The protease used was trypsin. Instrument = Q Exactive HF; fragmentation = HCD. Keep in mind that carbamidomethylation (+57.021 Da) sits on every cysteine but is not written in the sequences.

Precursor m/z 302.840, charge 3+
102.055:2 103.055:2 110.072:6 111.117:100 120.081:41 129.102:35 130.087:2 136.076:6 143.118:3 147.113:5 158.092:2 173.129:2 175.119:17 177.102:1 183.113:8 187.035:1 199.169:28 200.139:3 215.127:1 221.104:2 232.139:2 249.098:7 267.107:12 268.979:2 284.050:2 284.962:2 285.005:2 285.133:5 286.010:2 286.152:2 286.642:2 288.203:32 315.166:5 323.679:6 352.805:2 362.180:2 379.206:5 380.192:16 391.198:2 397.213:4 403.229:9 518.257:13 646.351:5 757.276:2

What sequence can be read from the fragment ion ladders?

The precursor is at m/z 302.840, its charge is 3+, and its neutral mass is 905.498 Da.

With water plus a proton (19.018) as the starting point, the y ladder from the C-terminus reads:
y1 175.119: +156.101 = R
y2 288.203: +113.084 = L/I
y3 403.229: +115.026 = D
y4 518.257: +115.028 = D
y5 646.351: +128.094 = K
Beyond the last y ion, up to the whole peptide (MH+): 260.15 = possibly F + L/I (order not shown)

From these steps alone: [gap 260.15]KDDLR. Leu and Ile weigh the same, so both are written L.

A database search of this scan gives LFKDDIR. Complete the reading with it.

LF accounts for the 260.15 gap (calc. 260.152).
Its calculated mass is 905.497 Da, and the precursor gives 905.498.

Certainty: 99%
Assigned peaks:
120.081,immonium F
158.092,y1-17
175.119,y1
288.203,y2
315.166,y5-17^2
323.679,y5^2
391.198,internal FKD
397.213,y6^2
403.229,y3
518.257,y4
646.351,y5